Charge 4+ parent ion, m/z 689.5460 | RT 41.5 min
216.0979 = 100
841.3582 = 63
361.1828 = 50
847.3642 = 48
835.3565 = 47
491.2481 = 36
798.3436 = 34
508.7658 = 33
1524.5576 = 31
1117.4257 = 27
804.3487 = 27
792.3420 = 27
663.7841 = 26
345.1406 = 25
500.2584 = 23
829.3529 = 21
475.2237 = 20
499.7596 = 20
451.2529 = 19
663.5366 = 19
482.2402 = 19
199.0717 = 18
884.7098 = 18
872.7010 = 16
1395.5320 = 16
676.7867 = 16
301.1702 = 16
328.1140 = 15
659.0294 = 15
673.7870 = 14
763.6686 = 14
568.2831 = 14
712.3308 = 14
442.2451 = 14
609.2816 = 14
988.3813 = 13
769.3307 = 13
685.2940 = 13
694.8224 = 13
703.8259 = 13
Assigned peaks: 361.1828 = y3 +GER | 451.2529 = y7++ | 301.1702 = y7+++ | 508.7658 = y8++ +D | 712.3308 = y11++ +YED | 475.2237 = y11+++ | 609.2816 = y14+++ +RMD | 804.3487 = y19+++ | 847.3642 = y20+++ +E | 216.0979 = b2 +SQ | 345.1406 = b3 +E | 442.2451 = y7-H2O++ | 499.7596 = y8-H2O++ | 199.0717 = b2-NH3 | 328.1140 = b3-NH3 | 685.2940 = precursor-NH3++++ | 500.2584 = y8-H2O++ M+1
Candidate: SQESGYYDRMDYEDDRLRDGER (good)
Modified residues: none
Theoretical neutral mass: 2754.1576 Da
Error: -1.0 ppm
Intensity explained: 47%
Bonds covered: 7 of 21
Taxon: Homo sapiens
Observed mass: 2754.155 Da
Stretches of unproven order: S1-Q2, S4-D8, R9-D11, Y12-D14, R16-D19, G20-R22

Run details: Source organism: Homo sapiens. Experimental condition: strain: U2OS; treatment: hydroxyurea; time: 24 h; extract: His10-SUMO-2 conjugate purification (denaturing). Proteolytic enzyme: trypsin. MS2 fragmentation method: HCD.